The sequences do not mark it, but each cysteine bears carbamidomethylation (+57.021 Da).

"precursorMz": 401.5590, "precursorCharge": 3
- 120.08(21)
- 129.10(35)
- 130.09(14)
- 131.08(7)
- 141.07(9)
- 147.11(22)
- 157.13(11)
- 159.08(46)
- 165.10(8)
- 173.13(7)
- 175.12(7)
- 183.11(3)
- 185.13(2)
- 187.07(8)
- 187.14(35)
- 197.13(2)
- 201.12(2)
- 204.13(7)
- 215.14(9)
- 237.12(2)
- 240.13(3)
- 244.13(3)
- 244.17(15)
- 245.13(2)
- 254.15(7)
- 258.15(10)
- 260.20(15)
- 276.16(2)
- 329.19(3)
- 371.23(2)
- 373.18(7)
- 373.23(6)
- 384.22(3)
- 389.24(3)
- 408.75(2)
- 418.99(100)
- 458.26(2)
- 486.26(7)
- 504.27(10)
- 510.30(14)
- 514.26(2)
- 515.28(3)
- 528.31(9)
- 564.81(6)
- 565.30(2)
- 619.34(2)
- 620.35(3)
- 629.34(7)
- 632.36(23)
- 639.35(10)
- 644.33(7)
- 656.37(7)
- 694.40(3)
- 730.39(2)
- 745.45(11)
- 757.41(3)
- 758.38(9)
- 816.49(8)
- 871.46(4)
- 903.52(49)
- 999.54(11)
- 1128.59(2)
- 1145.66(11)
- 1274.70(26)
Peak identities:
- 147.11: y1 +K
- 260.20: y2 +I
- 389.24: y3 +E
- 504.27: y4 +D
- 632.36: y5 +K
- 745.45: y6 +I
- 373.23: y6²⁺
- 816.49: y7 +A
- 408.75: y7²⁺
- 903.52: y8 +S
- 187.07: b2 +DA
- 129.10: y1-H2O
- 130.09: y1-NH3
- 371.23: y3-H2O
- 486.26: y4-H2O
- 159.08: a2
Top hit: DAISAIKDEIK, 0.99
Theoretical neutral mass: 1201.6554 Da | Mass error: -0.2 ppm | Cleavages seen: 9 of 10 | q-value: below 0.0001 | Order not shown by the fragments: D1-A2

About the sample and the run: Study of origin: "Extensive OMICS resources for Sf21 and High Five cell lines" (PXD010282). The study covers Spodoptera frugiperda and Trichoplusia ni. The sample: strain: High Five; material: cells; extract: tryptic peptides, high pH reversed-phase prefractionated; method: MaxQuant Andromeda peak list, HCD FTMS. The proteins underwent trypsin digestion. These are deconvoluted peaks, so an ion of higher charge, the precursor included, can appear at its 1+ m/z.